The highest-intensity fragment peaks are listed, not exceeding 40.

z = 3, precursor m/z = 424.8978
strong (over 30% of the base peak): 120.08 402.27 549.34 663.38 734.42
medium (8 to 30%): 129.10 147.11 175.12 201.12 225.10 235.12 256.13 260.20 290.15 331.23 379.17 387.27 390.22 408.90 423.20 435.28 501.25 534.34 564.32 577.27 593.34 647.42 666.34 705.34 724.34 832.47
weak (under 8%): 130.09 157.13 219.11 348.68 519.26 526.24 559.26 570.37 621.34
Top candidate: TPHSPGFFAALK [0.99]
Molecular formula: C61H89N15O15
Explained intensity: 31%
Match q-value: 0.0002
Neutral mass: 1271.672 Da
Assigned peaks: 147.11 y1, 260.20 y2, 331.23 y3, 402.27 y4, 549.34 y5, 423.20 b4, 724.34 b7, 129.10 y1-H2O, 130.09 y1-NH3, 559.26 b6-H2O, 290.15 FAA internal, 379.17 HSPG internal, 120.08 Imm-F

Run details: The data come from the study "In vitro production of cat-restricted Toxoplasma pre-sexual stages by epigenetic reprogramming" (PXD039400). The study's record names Homo sapiens and Toxoplasma gondii RH. Sample conditions: strain: RH AP2XII-1 mAID / AP2XI-2 mAID; material: infected human foreskin fibroblast cells; genotype: AP2XII-1 and AP2XI-2 conditional double knockdown (auxin-inducible degron); treatment: indole-3-acetic acid (AP2 depletion); time: 48 h; medium: DMEM with 10% fetal bovine serum. Protein cleavage by trypsin. The peptides were measured on Q Exactive HF.